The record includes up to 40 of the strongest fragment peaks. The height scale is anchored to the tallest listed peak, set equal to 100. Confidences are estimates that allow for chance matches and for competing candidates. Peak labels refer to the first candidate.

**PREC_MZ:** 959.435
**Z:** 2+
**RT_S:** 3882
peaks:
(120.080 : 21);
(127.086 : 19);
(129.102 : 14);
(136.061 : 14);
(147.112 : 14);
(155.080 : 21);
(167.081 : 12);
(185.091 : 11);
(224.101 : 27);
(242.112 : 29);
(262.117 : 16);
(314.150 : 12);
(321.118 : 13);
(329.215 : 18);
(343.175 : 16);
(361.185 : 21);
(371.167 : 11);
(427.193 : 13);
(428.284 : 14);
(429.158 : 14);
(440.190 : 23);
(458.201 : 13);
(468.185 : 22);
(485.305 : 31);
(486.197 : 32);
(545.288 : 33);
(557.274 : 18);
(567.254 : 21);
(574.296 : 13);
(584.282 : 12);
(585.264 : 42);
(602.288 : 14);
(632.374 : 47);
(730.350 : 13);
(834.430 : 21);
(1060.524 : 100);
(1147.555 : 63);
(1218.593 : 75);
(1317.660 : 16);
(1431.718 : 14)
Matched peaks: y1 (147.11), y3 (427.19), y6 (730.35), b2 (155.08), b3 (242.11), b6 (602.29), y1-H2O (129.10), y3-H3PO4 (329.22), y4-H3PO4 (428.28), y5-H3PO4 (485.31), y6-H3PO4 (632.37), y8-H3PO4 (834.43), y10-H3PO4 (1060.52), y11-H3PO4 (1147.56), y12-H3PO4 (1218.59), y13-H3PO4 (1317.66), b3-H2O (224.10), b4-H2O (371.17), b5-NH3 (486.20), b6-H2O (584.28), b6-NH3 (585.26), a2 (127.09), a6 (574.30), internal PS-H2O (167.08), internal PS (185.09), internal FN (262.12), internal FNV (361.19), internal PESD (429.16), immonium F (120.08)
Candidates: {"GPSFNVASPESDFGVS(ph)LK": 0.99}
Modified residues: phosphorylation on S16; Calculated monoisotopic mass: 1916.8557 Da; Bond coverage: 6 of 17; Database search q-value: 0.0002; Source protein: AHNAK nucleoprotein (Ahnak, E9Q616); Protein's organism: Mus musculus

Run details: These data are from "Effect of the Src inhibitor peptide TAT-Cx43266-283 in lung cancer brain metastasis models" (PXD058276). Sample origin: Mus musculus. Experimental condition: extract: phosphopeptides (titanium dioxide enrichment). Proteolysis was carried out with trypsin. What were the spectra measured on? Q Exactive.